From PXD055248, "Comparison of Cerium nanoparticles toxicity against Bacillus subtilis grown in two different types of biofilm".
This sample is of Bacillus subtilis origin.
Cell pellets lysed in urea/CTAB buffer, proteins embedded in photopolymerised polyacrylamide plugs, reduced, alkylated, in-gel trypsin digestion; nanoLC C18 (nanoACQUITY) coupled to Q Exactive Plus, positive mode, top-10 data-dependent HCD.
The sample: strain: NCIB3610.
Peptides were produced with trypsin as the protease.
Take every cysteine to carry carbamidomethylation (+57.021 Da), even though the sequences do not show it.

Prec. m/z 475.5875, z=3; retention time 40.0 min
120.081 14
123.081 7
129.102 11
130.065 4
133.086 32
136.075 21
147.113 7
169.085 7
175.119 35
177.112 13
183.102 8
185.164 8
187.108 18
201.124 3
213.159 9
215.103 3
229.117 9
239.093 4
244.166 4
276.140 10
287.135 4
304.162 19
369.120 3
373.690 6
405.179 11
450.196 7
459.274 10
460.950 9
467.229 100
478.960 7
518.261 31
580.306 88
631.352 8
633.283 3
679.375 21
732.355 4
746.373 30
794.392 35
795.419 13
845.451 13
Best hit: M(+15.99)KELIDVLYER 0.99
Monoisotopic mass: 1423.7381 Da
Precursor error: +1.8 ppm
Intensity explained: 75%
Cleavages seen: 9 of 10
Residues the ladder does not order: M1-K2
Peak labels: 175.119 [y1]; 304.162 [y2]; 467.229 [y3]; 580.306 [y4]; 679.375 [y5]; 794.392 [y6]; 276.140 [b2]; 405.179 [b3]; 518.261 [b4]; 631.352 [b5]; 746.373 [b6]; 373.690 [b6++]; 845.451 [b7]; 287.135 [y2-NH3]; 450.196 [y3-NH3]; 185.164 [internal-VL-CO]; 187.108 [internal-DV-CO]; 201.124 [internal-ID-CO]; 213.159 [internal-VL]; 215.103 [internal-DV]; 229.117 [internal-ID]; 136.075 [Imm-Y]